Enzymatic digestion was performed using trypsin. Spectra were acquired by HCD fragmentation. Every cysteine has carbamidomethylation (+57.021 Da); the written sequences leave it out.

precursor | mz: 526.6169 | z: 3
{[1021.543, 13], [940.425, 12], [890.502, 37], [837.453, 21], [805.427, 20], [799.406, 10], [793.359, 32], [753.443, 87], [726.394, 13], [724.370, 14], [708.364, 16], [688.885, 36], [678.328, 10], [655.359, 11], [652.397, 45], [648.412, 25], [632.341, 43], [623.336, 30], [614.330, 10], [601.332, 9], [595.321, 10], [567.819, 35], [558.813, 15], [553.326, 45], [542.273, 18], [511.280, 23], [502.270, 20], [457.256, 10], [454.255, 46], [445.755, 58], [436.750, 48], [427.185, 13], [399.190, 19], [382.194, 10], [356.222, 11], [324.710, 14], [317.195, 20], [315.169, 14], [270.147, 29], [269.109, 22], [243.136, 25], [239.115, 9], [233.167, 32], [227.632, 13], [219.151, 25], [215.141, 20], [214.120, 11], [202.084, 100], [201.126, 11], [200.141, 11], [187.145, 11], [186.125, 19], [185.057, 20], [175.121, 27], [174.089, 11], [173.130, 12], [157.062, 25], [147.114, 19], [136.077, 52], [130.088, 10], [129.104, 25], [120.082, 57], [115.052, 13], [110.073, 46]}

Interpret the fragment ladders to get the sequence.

The precursor's neutral mass is 1576.829 Da, given m/z 526.6169 and charge 3+.

From the C-terminus, the y series, with water plus one proton (19.018) as its origin:
y1 175.121: +156.103 = R
y3 317.195: +142.074 = possibly A + A
y4 454.255: +137.060 = H
y5 553.326: +99.071 = V
y6 652.397: +99.071 = V
y7 753.443: +101.046 = T
y8 890.502: +137.059 = H
y9 1021.543: +131.041 = M
From the final y ion to the full peptide (MH+): 556.29 = unidentified residues

Take a proton (1.007) as the start and read the b series from the N-terminus:
b2 202.084: +201.077 = maybe N + S; order not shown
b3 315.169: +113.085 = L/I

Given the precursor mass, the b ion at 315.169 and the y ion at 1021.543 break bonds that are 242.13 apart: maybe E + L/I, or K + N; order not shown

Reading, N- to C-terminus: [201.077]L[242.13]MHTVVH[142.074]R (unresolved stretches are given as masses). Mass does not tell L from I, so L stands for either.

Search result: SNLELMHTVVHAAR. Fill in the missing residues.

The gap of 201.077 is SN, calculated 201.075.
The gap of 242.13 is EL, calculated 242.127.
The gap of 142.074 is AA, calculated 142.074.
Peptide mass: 1576.814 Da (calculated).

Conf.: near certain, 99%
Interpreted peaks: 202.08 b2; 753.44 y7; 445.76 y8(2+); 436.75 y8-H2O(2+); 110.07 imm. H; 454.26 y4; 652.40 y6; 553.33 y5; 632.34 y11(2+); 890.50 y8; 688.89 y12(2+); 567.82 y10(2+); 623.34 y11-H2O(2+); 175.12 y1; 243.14 internal-LE; 511.28 y9(2+); 269.11 internal-MH; 317.20 y3; 185.06 b2-NH3; 502.27 y9-H2O(2+); 215.14 internal-LE-CO; 558.81 y10-H2O(2+); 315.17 b3; 1021.54 y9; 227.63 y4(2+); 427.19 b4-NH3; 173.13 internal-TV-CO; 201.13 internal-TV; 356.22 internal-LEL; 174.09 a2; 382.19 internal-LMH; 239.12 internal-HT